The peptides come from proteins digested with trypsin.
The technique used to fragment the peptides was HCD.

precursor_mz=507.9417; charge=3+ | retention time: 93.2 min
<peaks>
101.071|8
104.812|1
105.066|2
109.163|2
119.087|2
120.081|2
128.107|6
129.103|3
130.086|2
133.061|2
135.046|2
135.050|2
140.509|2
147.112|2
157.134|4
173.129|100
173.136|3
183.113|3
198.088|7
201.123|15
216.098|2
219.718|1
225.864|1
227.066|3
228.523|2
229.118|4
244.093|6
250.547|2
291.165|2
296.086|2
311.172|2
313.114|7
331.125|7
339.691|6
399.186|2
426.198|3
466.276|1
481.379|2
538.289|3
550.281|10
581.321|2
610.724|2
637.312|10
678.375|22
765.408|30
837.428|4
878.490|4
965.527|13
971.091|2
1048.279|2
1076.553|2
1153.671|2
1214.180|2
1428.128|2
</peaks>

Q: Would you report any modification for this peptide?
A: No, none.

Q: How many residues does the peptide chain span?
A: 13 residues long.

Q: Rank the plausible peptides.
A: SILDQSISPFMRK
Conf.: 0.99

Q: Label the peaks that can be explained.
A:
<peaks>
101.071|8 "imm(Q)"
104.812|1 "none"
105.066|2 "none"
109.163|2 "none"
119.087|2 "none"
120.081|2 "imm(F)"
128.107|6 "none"
129.103|3 "y1-H2O"
130.086|2 "y1-NH3"
133.061|2 "none"
135.046|2 "none"
135.050|2 "none"
140.509|2 "none"
147.112|2 "y1"
157.134|4 "none"
173.129|100 "a2"
173.136|3 "none"
183.113|3 "b2-H2O"
198.088|7 "int. QS-H2O"
201.123|15 "b2"
216.098|2 "int. QS"
219.718|1 "none"
225.864|1 "none"
227.066|3 "none"
228.523|2 "none"
229.118|4 "int. LD"
244.093|6 "int. DQ"
250.547|2 "none"
291.165|2 "y4++"
296.086|2 "none"
311.172|2 "none"
313.114|7 "int. DQS-H2O"
331.125|7 "int. DQS"
339.691|6 "y5++"
399.186|2 "none"
426.198|3 "none"
466.276|1 "none"
481.379|2 "none"
538.289|3 "y9-H2O++"
550.281|10 "none"
581.321|2 "y4"
610.724|2 "none"
637.312|10 "none"
678.375|22 "y5"
765.408|30 "y6"
837.428|4 "none"
878.490|4 "y7"
965.527|13 "y8"
971.091|2 "none"
1048.279|2 "none"
1076.553|2 "y9-NH3"
1153.671|2 "none"
1214.180|2 "none"
1428.128|2 "none"
</peaks>

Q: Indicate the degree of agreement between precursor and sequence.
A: Against the calculated m/z of 507.9413, the error is +0.8 ppm.